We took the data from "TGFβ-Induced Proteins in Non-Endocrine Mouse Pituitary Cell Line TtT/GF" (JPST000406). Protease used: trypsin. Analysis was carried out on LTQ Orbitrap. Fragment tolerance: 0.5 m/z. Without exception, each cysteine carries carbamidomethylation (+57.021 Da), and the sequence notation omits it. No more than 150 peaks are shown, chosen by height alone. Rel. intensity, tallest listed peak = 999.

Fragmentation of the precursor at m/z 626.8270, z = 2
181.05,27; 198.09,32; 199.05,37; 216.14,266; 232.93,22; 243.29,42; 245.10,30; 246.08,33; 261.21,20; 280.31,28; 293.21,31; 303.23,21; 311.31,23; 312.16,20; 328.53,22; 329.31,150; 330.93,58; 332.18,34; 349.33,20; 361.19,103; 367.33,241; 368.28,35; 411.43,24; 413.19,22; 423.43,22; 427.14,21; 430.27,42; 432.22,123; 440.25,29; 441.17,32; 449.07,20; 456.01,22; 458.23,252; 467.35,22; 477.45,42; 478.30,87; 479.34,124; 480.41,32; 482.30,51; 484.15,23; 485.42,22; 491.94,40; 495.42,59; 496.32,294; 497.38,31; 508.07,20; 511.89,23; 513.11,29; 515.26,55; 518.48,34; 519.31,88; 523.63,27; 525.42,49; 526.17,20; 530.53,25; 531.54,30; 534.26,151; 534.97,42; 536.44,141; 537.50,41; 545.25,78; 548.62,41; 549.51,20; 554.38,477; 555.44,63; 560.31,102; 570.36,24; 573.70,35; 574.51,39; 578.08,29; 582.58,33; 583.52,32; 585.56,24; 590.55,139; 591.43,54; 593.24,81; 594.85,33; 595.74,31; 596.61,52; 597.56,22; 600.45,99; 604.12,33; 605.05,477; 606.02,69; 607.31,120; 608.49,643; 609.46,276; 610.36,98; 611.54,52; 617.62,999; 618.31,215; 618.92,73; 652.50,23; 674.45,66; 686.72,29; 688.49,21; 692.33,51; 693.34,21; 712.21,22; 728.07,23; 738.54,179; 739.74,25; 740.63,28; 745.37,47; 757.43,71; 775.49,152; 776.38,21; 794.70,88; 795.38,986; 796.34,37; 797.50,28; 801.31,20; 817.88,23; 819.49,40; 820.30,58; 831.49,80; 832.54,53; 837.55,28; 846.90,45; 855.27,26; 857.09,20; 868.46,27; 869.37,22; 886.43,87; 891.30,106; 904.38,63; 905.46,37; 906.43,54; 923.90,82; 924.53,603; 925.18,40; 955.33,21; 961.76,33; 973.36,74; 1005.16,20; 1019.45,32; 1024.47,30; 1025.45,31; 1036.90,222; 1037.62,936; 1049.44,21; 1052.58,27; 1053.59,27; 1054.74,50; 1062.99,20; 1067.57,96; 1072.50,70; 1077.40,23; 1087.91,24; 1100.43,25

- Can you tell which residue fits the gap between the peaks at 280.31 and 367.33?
  The two peaks differ by 87.02; this matches serine (S), residue mass 87.03.

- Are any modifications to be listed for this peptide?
  The answer is yes: a heavy SILAC label on R11.

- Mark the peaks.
  280.31,y2
367.33,y3
496.32,y4
738.54,y6
795.38,y7
924.53,y8
1037.62,y9
519.31,y9^2+
216.14,b2
329.31,b3
458.23,b4
515.26,b5
757.43,b7
886.43,b8
1072.50,b10
478.30,y4-H2O
479.34,y4-NH3
607.31,y5-H2O
198.09,b2-H2O
311.31,b3-H2O
440.25,b4-H2O
868.46,b8-H2O
430.27,a4
617.62,precursor-H2O^2+
368.28,y3 M+1
480.41,y4-NH3 M+1
796.34,y7 M+1

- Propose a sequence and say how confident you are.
  - SQLEGLEESVR(+6) | firm

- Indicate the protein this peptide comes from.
  Plexin-B2 (Plxnb2, B2RXS4), residues 1240 to 1250; the same sequence is also encoded elsewhere (other genes: 1).

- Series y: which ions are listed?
  y2, y3, y4, y6, y7, y8 and y9.